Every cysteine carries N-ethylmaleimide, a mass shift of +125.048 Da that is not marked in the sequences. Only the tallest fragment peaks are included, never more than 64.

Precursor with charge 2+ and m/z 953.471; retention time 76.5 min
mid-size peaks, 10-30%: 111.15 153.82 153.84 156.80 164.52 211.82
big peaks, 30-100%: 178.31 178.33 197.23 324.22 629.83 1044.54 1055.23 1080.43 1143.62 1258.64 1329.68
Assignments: 1044.54 b10, 1143.62 b11, 1258.64 b12, 629.83 b12^2+, 1329.68 b13
Peptide candidates:
1. EGAVARPTYVVDALGDMAA 60%
2. anything else 40%

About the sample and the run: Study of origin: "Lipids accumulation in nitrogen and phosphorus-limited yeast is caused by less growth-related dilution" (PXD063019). Species in the dataset: Yarrowia lipolytica and Rhodotorula toruloides. Sample details: strain: IFO0880; material: cells; method: label-free data-dependent acquisition, Orbitrap Fusion Lumos. Peptides were generated by digestion with trypsin. Fragmented using HCD.